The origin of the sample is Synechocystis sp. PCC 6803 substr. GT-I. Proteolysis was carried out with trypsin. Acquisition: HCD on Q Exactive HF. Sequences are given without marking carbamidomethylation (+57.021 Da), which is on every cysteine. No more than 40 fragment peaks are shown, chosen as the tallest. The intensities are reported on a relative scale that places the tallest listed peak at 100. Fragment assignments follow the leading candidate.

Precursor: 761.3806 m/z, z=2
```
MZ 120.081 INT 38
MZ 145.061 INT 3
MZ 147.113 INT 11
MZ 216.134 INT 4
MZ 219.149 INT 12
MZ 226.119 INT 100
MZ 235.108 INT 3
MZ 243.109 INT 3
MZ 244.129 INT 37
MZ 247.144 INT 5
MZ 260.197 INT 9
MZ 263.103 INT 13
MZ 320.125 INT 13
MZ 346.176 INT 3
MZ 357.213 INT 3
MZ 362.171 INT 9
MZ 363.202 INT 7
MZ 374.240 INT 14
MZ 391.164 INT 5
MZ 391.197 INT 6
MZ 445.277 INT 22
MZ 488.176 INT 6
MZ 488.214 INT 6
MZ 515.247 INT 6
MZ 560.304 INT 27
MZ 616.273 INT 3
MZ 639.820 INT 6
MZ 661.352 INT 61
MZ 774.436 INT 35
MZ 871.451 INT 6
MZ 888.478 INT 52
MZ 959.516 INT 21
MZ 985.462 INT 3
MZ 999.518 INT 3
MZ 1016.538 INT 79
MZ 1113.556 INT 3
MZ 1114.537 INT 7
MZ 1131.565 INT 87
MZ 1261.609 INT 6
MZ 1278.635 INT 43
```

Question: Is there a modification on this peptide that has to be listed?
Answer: Yep: deamidation on N5.

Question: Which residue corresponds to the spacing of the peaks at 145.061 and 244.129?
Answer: The observed gap, 99.068, agrees with the residue mass of valine (V), 99.068.

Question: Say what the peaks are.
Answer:
147.113  y1
260.197  y2
374.240  y3
445.277  y4
560.304  y5
661.352  y6
774.436  y7
888.478  y8
959.516  y9
1016.538  y10
1131.565  y11
1278.635  y12
639.820  y12^2
145.061  b2
244.129  b3
391.197  b4
357.213  y3-NH3
871.451  y8-NH3
999.518  y10-NH3
1113.556  y11-H2O
1114.537  y11-NH3
1261.609  y12-NH3
226.119  b3-H2O
488.214  b5-H2O
616.273  b7-H2O
216.134  a3
363.202  a4
219.149  int VF-CO
235.108  int FN(+0.98)-CO
243.109  int GAN
247.144  int VF
263.103  int FN(+0.98)
320.125  int FN(+0.98)G
362.171  int VFN(+0.98)
391.164  int FN(+0.98)GA
120.081  imm F

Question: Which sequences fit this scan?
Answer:
1. GSVFN(+0.98)GANLTDANLK | firm, 99%

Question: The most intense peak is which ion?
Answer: You are looking at b3-H2O at m/z 226.119, which corresponds to the first 3 residues (GSV), charge 1+ after loss of water.

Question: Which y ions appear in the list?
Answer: y1, y2, y3, y4, y5, y6, y7, y8, y9, y10, y11 and y12.

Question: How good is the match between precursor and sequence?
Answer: Theoretical m/z 761.3808; mass error -0.3 ppm.

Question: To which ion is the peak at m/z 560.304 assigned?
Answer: Peak at m/z 560.304, assigned y5: the last 5 residues (DANLK), charge 1+.